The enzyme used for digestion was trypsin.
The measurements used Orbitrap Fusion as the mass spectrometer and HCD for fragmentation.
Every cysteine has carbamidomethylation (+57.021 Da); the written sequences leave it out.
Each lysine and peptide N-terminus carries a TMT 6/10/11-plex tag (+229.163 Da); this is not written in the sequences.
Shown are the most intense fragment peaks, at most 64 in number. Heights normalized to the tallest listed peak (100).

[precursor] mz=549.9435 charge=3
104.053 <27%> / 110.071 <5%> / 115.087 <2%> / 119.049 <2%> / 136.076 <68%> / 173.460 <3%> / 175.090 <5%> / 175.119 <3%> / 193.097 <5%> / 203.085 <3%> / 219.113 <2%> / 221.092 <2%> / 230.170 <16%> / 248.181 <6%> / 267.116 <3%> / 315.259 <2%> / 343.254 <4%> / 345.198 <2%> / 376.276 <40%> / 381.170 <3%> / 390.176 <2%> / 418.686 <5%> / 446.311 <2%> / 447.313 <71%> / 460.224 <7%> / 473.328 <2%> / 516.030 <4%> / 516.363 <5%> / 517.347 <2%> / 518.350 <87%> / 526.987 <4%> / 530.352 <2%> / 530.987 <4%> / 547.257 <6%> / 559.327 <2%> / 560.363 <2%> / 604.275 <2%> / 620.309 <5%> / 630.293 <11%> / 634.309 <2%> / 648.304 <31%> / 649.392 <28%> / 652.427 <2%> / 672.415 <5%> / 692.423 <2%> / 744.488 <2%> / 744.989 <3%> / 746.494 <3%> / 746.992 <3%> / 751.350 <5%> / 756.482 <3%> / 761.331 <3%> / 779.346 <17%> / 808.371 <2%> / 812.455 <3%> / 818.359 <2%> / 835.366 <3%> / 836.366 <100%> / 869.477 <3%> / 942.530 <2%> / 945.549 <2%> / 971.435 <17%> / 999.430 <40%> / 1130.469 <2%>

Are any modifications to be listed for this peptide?
Yes, deamidation on N2.

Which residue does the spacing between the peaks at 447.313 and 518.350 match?
Between the peaks lies a gap of 71.037, matching alanine (A), for which the residue mass is 71.037.

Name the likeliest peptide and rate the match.
DN(deam)STMGYMAAK
Probability correct: 99%

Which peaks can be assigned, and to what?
{"104.053": "M immonium", "136.076": "Y immonium", "175.090": "internal MA-CO", "193.097": "internal GY-CO", "203.085": "internal MA", "221.092": "internal GY", "230.170": "whole tag", "345.198": "b1", "376.276": "y1", "447.313": "y2", "460.224": "b2", "518.350": "y3", "547.257": "b3", "620.309": "a4", "630.293": "b4-H2O", "648.304": "b4", "649.392": "y4", "751.350": "a5", "761.331": "b5-H2O", "779.346": "b5", "808.371": "a6", "812.455": "y5", "818.359": "b6-H2O", "836.366": "b6", "869.477": "y6", "971.435": "a7", "999.430": "b7", "1130.469": "b8"}